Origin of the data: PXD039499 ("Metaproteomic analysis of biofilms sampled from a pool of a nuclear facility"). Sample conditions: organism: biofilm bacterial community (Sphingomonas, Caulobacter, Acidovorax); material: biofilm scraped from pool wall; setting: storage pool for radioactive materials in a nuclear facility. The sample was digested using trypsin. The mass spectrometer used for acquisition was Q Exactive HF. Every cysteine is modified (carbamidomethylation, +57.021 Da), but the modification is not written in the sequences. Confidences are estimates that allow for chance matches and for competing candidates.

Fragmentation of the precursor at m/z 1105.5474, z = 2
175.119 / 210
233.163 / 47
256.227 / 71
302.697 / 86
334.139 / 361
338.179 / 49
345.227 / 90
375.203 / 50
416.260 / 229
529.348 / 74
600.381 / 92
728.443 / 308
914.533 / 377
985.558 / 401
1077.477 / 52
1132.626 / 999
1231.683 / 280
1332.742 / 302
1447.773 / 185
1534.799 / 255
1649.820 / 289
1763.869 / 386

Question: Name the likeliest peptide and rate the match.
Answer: ADFLNDSDTVFAWQALAGIR - 0.99

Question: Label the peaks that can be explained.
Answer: y10 = 1132.626, y9 = 985.558, y16 = 1763.869, y8 = 914.533, b3 = 334.139, y7 = 728.443, y12 = 1332.742, y15 = 1649.820, y11 = 1231.683, y14 = 1534.799, y4 = 416.260, y1 = 175.119, y13 = 1447.773, y6 = 600.381, y3 = 345.227, y5 = 529.348, internal FLN = 375.203